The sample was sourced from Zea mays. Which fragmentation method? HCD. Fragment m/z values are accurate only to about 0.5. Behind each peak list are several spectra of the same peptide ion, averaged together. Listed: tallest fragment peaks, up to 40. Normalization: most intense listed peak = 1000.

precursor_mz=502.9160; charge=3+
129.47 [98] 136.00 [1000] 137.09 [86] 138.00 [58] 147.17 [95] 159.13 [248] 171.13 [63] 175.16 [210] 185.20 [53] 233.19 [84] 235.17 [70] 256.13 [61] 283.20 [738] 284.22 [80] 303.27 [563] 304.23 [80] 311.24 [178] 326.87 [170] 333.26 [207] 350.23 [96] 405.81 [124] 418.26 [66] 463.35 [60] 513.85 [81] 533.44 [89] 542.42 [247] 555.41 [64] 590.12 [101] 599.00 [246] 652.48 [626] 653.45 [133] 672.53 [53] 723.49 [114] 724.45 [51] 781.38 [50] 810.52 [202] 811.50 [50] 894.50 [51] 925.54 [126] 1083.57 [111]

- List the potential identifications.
  YFLGTDSAPHDKR
Confidence in the match: 99%
Other possibilities: -

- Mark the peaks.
  - 136.00: Imm-Y
- 175.16: y1
- 283.20: a2
- 303.27: y2
- 311.24: b2
- 326.87: y5^2
- 405.81: y7^2
- 418.26: y3
- 513.85: y9^2
- 533.44: y10-H2O^2
- 542.42: y10^2
- 555.41: y4
- 590.12: y11-H2O^2
- 599.00: y11^2
- 652.48: y5
- 653.45: y5 iso1
- 672.53: y12^2
- 723.49: y6
- 724.45: y6 iso1
- 810.52: y7
- 811.50: y7 iso1
- 925.54: y8
- 1083.57: y10

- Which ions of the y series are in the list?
  y1, y2, y3, y4, y5, y6, y7, y8, y9, y10, y11 and y12.

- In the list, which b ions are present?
  b2.

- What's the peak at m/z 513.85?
  m/z 513.85 is identified as y9^2, representing the last 9 residues (TDSAPHDKR), charge 2+.

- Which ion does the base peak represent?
  The peak at m/z 136.00 belongs to Imm-Y, i.e. the immonium ion of tyrosine.